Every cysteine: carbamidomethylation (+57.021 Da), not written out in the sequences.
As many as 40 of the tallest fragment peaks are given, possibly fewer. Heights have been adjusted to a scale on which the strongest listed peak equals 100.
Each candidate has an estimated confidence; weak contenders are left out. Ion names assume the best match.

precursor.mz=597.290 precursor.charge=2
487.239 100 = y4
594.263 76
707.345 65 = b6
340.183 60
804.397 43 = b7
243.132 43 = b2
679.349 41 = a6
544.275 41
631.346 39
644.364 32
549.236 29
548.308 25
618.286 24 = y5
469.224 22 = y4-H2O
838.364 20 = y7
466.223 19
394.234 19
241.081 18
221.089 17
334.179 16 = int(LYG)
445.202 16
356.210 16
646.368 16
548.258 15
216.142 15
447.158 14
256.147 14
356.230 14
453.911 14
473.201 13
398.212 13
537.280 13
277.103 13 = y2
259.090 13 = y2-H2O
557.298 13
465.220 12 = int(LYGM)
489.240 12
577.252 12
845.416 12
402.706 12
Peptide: LELYGMPLEE (confidence 99%)
Modifications: none
Elemental formula: C54H84N10O18S
Theoretical neutral mass: 1192.5686 Da
Cleavages seen: 6 of 9
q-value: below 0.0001
Source protein: Ferric uptake regulation protein (fur, A0A0H3C2M1)
Protein positions: 126-135
Stretches of unproven order: L1-E2, Y4-G5

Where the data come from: Taxonomy: Caulobacter vibrioides NA1000. Experimental condition: strain: NA1000; material: whole cells. The sample was digested using trypsin. Analysis was carried out on timsTOF Pro.